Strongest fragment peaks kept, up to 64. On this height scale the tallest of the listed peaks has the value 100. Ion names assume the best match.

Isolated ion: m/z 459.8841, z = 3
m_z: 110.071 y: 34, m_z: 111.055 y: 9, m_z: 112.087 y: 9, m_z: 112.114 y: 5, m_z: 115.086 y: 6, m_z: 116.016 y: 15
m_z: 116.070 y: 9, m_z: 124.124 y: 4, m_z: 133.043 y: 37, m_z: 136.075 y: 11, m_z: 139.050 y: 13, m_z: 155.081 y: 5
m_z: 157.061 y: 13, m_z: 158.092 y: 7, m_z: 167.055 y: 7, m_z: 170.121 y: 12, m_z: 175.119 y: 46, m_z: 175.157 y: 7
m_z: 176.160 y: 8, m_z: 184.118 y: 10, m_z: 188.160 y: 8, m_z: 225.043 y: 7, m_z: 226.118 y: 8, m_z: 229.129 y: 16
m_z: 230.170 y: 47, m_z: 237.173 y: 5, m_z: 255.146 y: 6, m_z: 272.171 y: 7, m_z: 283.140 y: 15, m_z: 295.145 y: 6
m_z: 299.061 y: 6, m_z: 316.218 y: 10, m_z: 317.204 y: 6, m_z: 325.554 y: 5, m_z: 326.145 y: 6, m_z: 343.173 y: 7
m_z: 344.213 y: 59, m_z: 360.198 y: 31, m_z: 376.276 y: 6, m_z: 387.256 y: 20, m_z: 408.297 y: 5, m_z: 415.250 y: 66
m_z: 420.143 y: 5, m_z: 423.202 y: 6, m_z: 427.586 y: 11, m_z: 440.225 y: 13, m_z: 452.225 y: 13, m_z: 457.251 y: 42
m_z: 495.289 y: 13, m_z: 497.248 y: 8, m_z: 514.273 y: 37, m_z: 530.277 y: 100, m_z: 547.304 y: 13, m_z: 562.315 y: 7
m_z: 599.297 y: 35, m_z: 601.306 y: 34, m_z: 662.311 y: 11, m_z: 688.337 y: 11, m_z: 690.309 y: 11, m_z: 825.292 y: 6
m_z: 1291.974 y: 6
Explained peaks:
175.119 → y1 +R
360.198 → y3 +GQ
457.251 → y4 +P
229.129 → y4++
514.273 → y5 +G
601.306 → y6 +S
688.337 → y7 +S
344.213 → b1 +[+229.1629]-N
415.250 → b2 +A
530.277 → b3 +D
690.309 → b4 +C[+57.0215]
158.092 → y1-NH3
343.173 → y3-NH3
440.225 → y4-NH3
497.248 → y5-NH3
316.218 → a1
387.256 → a2
662.311 → a4
155.081 → int GP
283.140 → int PGQ
112.087 → immonium R-NH3
133.043 → immonium C(cam)
230.170 → intact tag
Peptide candidates:
1. [+229.1629]-NADC[+57.0215]SSGPGQR | 99%
Monoisotopic mass: 1376.6306 Da; Precursor mass error: -0.1 ppm; Matched intensity: 64%; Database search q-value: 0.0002; Taxon: Homo sapiens; Measured neutral mass: 1376.630 Da; Residues whose order the peaks leave open: G9-Q10

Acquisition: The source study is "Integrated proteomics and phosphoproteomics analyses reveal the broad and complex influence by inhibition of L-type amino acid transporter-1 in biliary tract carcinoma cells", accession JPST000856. The sample was taken from Homo sapiens. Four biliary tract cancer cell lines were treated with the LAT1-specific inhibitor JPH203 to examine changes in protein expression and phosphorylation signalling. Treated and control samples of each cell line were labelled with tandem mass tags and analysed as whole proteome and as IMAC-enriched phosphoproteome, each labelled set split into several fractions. Sample conditions: strain: KKU-100; material: biliary tract cancer cells; extract: whole proteome. Peptides were generated by digestion with trypsin. Instrument used: Q Exactive.